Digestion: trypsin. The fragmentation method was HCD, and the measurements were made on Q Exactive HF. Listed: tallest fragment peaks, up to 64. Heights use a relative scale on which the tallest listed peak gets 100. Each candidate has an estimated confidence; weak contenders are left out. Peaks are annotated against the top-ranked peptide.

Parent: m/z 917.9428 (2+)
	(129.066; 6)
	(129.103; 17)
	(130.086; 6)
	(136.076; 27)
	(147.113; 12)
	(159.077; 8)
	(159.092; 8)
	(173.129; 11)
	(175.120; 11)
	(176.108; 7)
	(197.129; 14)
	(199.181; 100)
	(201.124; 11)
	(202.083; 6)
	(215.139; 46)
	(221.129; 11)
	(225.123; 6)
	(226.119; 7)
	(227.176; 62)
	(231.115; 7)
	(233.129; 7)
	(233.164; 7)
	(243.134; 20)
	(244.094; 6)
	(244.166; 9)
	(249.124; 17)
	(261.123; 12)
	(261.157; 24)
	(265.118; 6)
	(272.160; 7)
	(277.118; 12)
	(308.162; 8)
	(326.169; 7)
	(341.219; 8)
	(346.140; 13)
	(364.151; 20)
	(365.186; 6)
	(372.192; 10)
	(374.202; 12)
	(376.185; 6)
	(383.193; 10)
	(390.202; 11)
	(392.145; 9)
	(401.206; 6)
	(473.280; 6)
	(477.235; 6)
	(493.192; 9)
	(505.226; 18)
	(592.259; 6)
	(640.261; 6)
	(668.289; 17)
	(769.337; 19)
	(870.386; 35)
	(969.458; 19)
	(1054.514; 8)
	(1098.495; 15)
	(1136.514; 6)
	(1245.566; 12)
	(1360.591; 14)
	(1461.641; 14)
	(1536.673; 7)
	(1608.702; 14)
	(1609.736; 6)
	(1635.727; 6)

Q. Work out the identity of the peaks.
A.
129.103: y1-H2O
130.086: y1-NH3
136.076: immonium Y
147.113: y1
173.129: internal-VT-CO
199.181: a2
201.124: internal-VT
221.129: internal-FT-CO
227.176: b2
231.115: internal-FT-H2O
244.094: internal-EN
249.124: internal-FT
261.157: y2
265.118: internal-TY
277.118: internal-FE
346.140: internal-FTD-H2O
364.151: internal-FTD
372.192: y3-H2O
376.185: internal-FEV
390.202: y3
392.145: internal-DFE
477.235: internal-IFTD
493.192: internal-TDFE
505.226: y4
668.289: y5
769.337: y6
870.386: y7
969.458: y8
1098.495: y9
1245.566: y10
1360.591: y11
1461.641: y12
1608.702: y13

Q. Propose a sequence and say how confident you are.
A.
- IIFTDFEVTTYDENK | 0.99

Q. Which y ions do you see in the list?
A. y1, y2, y3, y4, y5, y6, y7, y8, y9, y10, y11, y12 and y13.

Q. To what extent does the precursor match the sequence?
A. By calculation the m/z is 917.9409, which means an error of +2.1 ppm.

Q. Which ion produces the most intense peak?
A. The peak at m/z 199.181 is assigned to a2, which represents the first 2 residues (II), charge 1+, minus CO.